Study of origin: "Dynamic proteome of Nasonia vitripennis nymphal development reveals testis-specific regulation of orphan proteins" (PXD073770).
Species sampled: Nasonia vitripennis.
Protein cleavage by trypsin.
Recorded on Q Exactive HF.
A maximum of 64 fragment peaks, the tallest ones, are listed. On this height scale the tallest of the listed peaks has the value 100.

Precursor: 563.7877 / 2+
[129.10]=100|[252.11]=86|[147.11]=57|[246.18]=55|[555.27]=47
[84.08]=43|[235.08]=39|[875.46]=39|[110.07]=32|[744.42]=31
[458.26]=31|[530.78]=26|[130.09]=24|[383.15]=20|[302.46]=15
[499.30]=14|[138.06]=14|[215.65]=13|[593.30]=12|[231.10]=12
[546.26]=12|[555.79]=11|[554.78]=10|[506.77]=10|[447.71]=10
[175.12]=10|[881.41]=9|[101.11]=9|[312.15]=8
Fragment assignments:
* 147.11 = y1+
* 246.18 = y2+
* 458.26 = y4+
* 744.42 = y7+
* 875.46 = y8+
* 506.77 = y9++
* 252.11 = b2+
* 383.15 = b3+
* 881.41 = b8+
* 129.10 = y1-H2O+
* 130.09 = y1-NH3+
* 235.08 = b2-NH3+
* 554.78 = prec-H2O++
* 555.27 = prec-NH3++
* 312.15 = internal PDV
* 84.08 = immonium K-NH3
* 101.11 = immonium K
* 110.07 = immonium H
Proposed peptides:
1. NHMTGKPDVK - very strong
Modifications: none
Elemental formula: C47H79N15O15S
Precursor mass error: +0.7 ppm
Intensity explained: 81%
Bond coverage: 6 of 9
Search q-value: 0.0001
Protein match: Uncharacterized protein (A0A7M7Q6Q2)
Species: Nasonia vitripennis